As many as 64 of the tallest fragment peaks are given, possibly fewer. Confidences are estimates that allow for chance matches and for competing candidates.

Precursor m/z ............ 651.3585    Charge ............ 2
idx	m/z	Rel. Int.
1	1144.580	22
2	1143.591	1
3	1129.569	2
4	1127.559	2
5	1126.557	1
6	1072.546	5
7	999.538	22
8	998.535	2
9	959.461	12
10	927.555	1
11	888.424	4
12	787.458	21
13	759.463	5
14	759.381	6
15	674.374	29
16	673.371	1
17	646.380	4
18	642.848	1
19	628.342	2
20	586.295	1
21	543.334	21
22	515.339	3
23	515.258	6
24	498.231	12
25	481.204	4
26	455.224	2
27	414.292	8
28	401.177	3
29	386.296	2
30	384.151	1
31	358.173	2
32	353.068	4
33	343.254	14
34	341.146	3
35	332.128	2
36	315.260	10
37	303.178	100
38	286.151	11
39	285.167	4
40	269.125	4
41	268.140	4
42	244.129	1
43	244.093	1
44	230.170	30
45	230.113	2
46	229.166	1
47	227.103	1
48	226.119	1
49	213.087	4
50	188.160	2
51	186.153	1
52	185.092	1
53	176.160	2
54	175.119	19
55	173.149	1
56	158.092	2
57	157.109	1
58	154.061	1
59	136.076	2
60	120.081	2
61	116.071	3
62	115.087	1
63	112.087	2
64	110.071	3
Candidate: (tmt)-LAEMLPDQR (prob. 99%)
Precursor error: +0.9 ppm; Backbone bonds with an ion: 7 of 8; Precursor neutral mass: 1300.702 Da; Order not fixed by the main ion series: P6-D7
Peak annotations: 175.119 y1; 303.178 y2; 515.258 y4; 628.342 y5; 759.381 y6; 888.424 y7; 959.461 y8; 343.254 b1; 414.292 b2; 543.334 b3; 674.374 b4; 787.458 b5; 999.538 b7; 157.109 y1-H2O; 158.092 y1-NH3; 285.167 y2-H2O; 286.151 y2-NH3; 401.177 y3-NH3; 498.231 y4-NH3; 315.260 a1; 386.296 a2; 515.339 a3; 646.380 a4; 759.463 a5; 642.848 precursor-NH3^2; 185.092 int. PD-CO; 213.087 int. PD; 244.093 int. DQ; 332.128 int. AEM; 341.146 int. PDQ; 112.087 immonium R-NH3; 230.170 intact tag

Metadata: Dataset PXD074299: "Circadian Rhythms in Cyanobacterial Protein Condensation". Sampled organism(s): Synechococcus elongatus PCC 7942 = FACHB-805. Pellet and supernatant proteins chloroform-methanol extracted, trypsin digested, TMT labelled and fractionated; nano C18 Reprosil column, 180 min ACN gradient, Orbitrap Fusion Lumos DDA top20 HCD. The sample: strain: PCC 7942; time: dawn; extract: insoluble pellet fraction. The peptides result from digestion with trypsin. Which instrument and fragmentation? Orbitrap Fusion Lumos and HCD.